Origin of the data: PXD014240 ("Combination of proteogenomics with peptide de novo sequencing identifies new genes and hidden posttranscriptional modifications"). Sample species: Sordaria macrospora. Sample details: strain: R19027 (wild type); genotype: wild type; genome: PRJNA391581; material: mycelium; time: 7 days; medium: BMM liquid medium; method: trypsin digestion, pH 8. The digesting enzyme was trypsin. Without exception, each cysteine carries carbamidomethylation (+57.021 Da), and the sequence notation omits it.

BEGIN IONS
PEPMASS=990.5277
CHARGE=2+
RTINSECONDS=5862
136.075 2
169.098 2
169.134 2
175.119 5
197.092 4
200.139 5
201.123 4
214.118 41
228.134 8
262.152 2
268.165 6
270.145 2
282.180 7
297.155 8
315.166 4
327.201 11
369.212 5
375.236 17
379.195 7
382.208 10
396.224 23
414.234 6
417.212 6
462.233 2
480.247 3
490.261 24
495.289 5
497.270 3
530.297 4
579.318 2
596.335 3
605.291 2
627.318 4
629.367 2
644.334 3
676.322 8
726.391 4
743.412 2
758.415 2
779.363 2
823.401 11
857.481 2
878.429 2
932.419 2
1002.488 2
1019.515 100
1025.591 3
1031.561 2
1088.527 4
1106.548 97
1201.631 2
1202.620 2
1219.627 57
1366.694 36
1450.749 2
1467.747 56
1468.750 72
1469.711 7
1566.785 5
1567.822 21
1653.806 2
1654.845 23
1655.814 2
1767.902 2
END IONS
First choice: VNLSVTFLSPVFADDLSR
Chance of being right: 99%
Molecular formula: C90H142N22O28; Calculated mass: 1979.0364 Da; Mass error: +2.2 ppm; Bond coverage: 15 of 17; Protein: Glutaminase GtaA (SMACR_06286, A0A8S8ZZ04); Location: 114-131; Species: Sordaria macrospora; Order not shown by the fragments: V1-N2, P10-V11
Peak annotations: y9 at 1019.515, y10 at 1106.548, y13 M+1 at 1468.750, y11 at 1219.627, y13 at 1467.747, b2 at 214.118, y12 at 1366.694, y4 at 490.261, b4-H2O at 396.224, y3 at 375.236, b3 at 327.201, y7 at 823.401, int(NLS-H2O) at 297.155, y6 at 676.322, int(NL) at 228.134, b4 at 414.234, b5-H2O at 495.289, int(NL-CO) at 200.139, y1 at 175.119, y10-H2O at 1088.527, int(NLS) at 315.166, b2-NH3 at 197.092, int(LS) at 201.123, b6-H2O at 596.335, b8-NH3 at 857.481, b7-H2O at 743.412, y11-NH3 at 1202.620, y11-H2O at 1201.631, y2 at 262.152, y9-NH3 at 1002.488, y5 at 605.291